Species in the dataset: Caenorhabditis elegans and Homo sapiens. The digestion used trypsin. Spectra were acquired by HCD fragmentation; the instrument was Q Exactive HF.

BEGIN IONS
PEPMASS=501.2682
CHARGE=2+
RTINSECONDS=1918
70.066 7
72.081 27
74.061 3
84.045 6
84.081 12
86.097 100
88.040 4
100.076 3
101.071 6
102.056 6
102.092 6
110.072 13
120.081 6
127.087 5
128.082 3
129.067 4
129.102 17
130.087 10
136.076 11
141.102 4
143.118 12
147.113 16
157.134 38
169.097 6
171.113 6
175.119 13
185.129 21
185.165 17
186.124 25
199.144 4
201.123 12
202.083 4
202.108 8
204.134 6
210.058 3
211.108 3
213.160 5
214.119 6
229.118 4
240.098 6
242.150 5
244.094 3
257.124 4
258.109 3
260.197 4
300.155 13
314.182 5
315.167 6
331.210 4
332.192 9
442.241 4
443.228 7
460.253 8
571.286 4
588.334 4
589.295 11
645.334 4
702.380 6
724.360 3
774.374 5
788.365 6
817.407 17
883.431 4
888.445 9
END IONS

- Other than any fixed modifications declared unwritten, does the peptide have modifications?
  None to report.

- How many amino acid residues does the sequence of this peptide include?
  Its length is 9 residues.

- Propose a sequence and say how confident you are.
  LADIEQQGK
Probability correct: 0.99

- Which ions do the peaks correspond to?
  immonium L/I	86.10
a2	157.13
y2-H2O	186.12
b2	185.13
y7	817.41
y1-H2O	129.10
y1	147.11
b3	300.16
internal DI-CO	201.12
immonium K-NH3	84.08
y5	589.30
y1-NH3	130.09
y8	888.45
y3	332.19
y4	460.25
y4-NH3	443.23
immonium E	102.06
y6	702.38
internal EQ-H2O	240.10
immonium Q	101.07
y2	204.13
immonium E-H2O	84.05
y3-NH3	315.17
y3-H2O	314.18
y5-H2O	571.29
y4-H2O	442.24
internal DI	229.12
internal QQ	257.12
immonium D	88.04
internal EQ	258.11

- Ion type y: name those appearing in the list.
  y1, y2, y3, y4, y5, y6, y7 and y8.